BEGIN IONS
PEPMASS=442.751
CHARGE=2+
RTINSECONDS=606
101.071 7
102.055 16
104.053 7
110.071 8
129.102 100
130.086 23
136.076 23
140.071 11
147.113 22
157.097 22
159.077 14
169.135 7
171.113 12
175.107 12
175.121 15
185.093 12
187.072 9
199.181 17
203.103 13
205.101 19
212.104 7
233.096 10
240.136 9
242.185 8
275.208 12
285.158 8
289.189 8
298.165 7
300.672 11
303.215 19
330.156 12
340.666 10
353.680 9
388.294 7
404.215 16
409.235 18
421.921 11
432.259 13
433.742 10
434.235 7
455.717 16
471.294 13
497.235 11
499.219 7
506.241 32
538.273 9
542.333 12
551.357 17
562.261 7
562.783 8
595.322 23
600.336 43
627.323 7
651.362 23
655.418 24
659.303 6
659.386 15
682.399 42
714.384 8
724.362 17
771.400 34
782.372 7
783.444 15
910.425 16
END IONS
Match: TTMYLKK (0.99)
Explained intensity: 32%; Bonds covered: 6 of 6; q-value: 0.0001; Source protein: Uncharacterized protein (MMP1610, Q6LWU4); Protein positions: 168-174; Residues the ladder does not order: none
Assigned peaks: imm M 104.053; y1-H2O 129.102; y1-NH3 130.086; imm Y 136.076; y1 147.113; a2 175.107; b2-H2O 185.093; b2 203.103; y2 275.208; y3 388.294; precursor-H2O++ 433.742; precursor-NH3++ 434.235; y4 551.357; y5 682.399; y6 783.444
Likely also present: QTTGEKITGEEYEKR, charge 4, m/z 442.98; its peaks: y1 175.121; y2 303.215; y3 432.259; y4 595.322; y5 724.362; y7 910.425

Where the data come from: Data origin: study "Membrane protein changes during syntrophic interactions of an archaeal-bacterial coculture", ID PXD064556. Species listed for the study: Nitratidesulfovibrio vulgaris str. Hildenborough and Methanococcus maripaludis S2. Enzyme: trypsin. The peptide ions were fragmented by HCD; the mass spectrometer was Orbitrap Exploris 480.